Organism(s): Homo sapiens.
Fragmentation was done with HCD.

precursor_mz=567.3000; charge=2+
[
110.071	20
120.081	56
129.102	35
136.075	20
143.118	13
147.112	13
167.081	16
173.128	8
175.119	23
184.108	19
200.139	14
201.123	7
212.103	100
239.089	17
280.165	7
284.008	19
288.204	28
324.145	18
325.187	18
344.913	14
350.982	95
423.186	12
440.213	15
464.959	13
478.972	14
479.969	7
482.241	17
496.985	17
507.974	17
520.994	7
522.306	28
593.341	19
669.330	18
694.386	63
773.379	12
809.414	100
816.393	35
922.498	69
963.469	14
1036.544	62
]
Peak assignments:
Imm-F 120.081
int SL-CO 173.128
y1 175.119
a2 184.108
int SL 201.123
b2 212.103
b3 325.187
b4-NH3 423.186
b4 440.213
y4 522.306
y5 593.341
y6 694.386
y7 809.414
y8 922.498
y9 1036.544
Sequences that fit:
1. PNIDTASLFR 99%
Modifications: none
Share of listed intensity explained: 55%
Bond coverage: 7 of 9
Source protein: Hsp90 co-chaperone Cdc37 (CDC37, Q16543)
Location: 21-30
Species: Homo sapiens
Residues whose order the peaks leave open: S7-F9